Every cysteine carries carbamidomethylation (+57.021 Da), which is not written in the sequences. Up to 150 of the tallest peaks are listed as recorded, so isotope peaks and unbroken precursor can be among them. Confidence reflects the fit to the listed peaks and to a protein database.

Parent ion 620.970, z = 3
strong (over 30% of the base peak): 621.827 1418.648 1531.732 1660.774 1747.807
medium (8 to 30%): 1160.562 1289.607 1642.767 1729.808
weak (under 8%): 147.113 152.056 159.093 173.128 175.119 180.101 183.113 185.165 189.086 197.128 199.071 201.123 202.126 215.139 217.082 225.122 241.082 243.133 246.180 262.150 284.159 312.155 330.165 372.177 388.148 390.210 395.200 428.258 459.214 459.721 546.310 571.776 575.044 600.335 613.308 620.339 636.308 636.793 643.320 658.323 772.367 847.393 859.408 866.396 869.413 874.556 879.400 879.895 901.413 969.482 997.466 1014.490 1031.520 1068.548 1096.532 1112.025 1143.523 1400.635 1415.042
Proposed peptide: ISELEEELENERQSR (confidence 99%)
Formula: C75H125N23O32
Calculated monoisotopic mass: 1859.8861 Da
Matched intensity: 84%
Backbone bonds with an ion: 13 of 14
Protein: Myosin-4 (unc-54, P02566)
Taxon: Caenorhabditis elegans
Order taken from the database: N10-E11
Identified fragments: 175.119 = y1+ +R, 262.150 = y2+ +S, 390.210 = y3+ +Q, 546.310 = y4+ +R, 395.200 = y6++ +NE, 459.721 = y7++ +E, 1031.520 = y8+ +L, 1160.562 = y9+ +E, 1289.607 = y10+ +E, 1418.648 = y11+ +E, 1531.732 = y12+ +L, 1660.774 = y13+ +E, 1747.807 = y14+ +S, 201.123 = b2+ +IS, 330.165 = b3+ +E, 658.323 = y5-NH3+, 772.367 = y6-NH3+, 901.413 = y7-NH3+, 1014.490 = y8-NH3+, 571.776 = y9-H2O++, 636.308 = y10-H2O++, 636.793 = y10-NH3++, 1400.635 = y11-H2O+, 1642.767 = y13-H2O+, 1729.808 = y14-H2O+, 183.113 = b2-H2O+, 312.155 = b3-H2O+, 173.128 = a2+, 189.086 = int. SE-CO, 199.071 = int. SE-H2O, 215.139 = int. EL-CO, 217.082 = int. SE, 225.122 = int. EL-H2O, 243.133 = int. EL, 372.177 = int. ELE, 202.126 = b2+ 13C

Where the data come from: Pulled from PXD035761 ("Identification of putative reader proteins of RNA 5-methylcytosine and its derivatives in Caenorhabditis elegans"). Organism(s): Caenorhabditis elegans. Recorded for this sample: material: whole worm lysate, RNA bait pulldown; time: gravid adult; medium: NGM plates with E. coli HB101. Proteolytic enzyme: trypsin. The instrument used was Q Exactive. The software merged each recognised isotope cluster into one peak at charge 1.